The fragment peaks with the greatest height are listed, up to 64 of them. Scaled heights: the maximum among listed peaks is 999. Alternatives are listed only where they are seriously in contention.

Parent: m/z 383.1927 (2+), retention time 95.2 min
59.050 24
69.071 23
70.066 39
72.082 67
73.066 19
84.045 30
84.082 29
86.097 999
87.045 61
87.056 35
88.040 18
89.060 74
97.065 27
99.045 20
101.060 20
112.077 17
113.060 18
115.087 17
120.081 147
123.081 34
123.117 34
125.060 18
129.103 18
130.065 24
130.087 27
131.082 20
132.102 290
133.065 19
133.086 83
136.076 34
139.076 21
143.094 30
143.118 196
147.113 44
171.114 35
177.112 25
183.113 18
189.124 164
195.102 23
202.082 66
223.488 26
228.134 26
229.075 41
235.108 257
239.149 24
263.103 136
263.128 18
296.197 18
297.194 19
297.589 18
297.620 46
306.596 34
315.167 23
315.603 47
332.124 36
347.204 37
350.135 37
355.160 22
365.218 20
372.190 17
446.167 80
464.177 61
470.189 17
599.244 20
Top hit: DFSNLGI, probability 0.95
Share of listed intensity explained: 61% | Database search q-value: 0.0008 | Protein: ATP-dependent helicase NAM7 (NAM7, P30771) | Protein positions: 965-971 | Protein's organism: Saccharomyces cerevisiae | Observed mass: 764.371 Da | Stretches of unproven order: D1-F2
Fragment assignments:
86.097	immonium L/I
132.102	y1
235.108	a2
189.124	y2
120.081	immonium F
263.103	b2
446.167	b4-H2O
202.082	internal SN
464.177	b4
350.135	b3
332.124	b3-H2O
87.056	immonium N
171.114	y2-H2O
228.134	internal NL
315.167	internal SNL
88.040	a1
372.190	internal SNLG

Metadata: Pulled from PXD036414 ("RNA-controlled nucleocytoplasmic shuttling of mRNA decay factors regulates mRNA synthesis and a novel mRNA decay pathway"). The analysed material came from Saccharomyces cerevisiae. Conditions of this sample: treatment: anti-FLAG pull-down (bait Xrn1-FLAG); extract: SDS-PAGE in-gel tryptic digest. The digesting enzyme was trypsin. Instrument: Q Exactive (fragmentation by HCD).